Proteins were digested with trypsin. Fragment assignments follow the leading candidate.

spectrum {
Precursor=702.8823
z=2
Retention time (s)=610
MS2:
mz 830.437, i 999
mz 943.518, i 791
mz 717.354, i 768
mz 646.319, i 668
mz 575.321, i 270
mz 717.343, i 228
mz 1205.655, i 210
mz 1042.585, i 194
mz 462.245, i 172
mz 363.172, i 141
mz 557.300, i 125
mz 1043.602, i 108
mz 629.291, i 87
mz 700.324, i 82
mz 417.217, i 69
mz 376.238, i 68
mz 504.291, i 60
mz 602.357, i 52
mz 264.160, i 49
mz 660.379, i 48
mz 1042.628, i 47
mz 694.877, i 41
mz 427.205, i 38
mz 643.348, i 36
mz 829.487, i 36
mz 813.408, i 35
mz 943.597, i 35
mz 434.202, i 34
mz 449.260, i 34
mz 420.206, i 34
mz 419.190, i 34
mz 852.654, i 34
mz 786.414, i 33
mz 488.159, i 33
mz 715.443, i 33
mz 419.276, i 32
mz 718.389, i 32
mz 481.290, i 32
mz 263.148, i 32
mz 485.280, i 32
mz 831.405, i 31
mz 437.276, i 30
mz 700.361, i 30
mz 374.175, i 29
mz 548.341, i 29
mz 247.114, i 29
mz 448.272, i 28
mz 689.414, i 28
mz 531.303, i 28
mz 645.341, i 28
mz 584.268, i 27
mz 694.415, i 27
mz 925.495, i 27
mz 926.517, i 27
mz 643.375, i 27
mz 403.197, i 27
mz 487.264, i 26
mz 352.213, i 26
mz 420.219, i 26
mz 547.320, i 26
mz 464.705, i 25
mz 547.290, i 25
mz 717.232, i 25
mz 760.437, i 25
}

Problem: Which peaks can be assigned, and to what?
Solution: y(4) at 420.219 | y(6) +PE at 646.319 | y(7) +A at 717.354 | y(8) +I at 830.437 | y(9) +L at 943.518 | y(10) +V at 1042.585 | y(11) +Y at 1205.655 | b(3) +AQY at 363.172 | b(5) +VL at 575.321 | y(4)-NH3 at 403.197 | y(6)-NH3 at 629.291 | y(7)-NH3 at 700.324 | y(8)-NH3 at 813.408 | y(9)-H2O at 925.495 | b(5)-H2O at 557.300

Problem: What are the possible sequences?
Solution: AQYVLIAPEASSR
Match confidence: 0.99

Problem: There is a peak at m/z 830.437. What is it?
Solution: For m/z 830.437, the assignment is y(8): the last 8 residues (IAPEASSR), charge 1+.

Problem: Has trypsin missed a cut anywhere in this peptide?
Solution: No.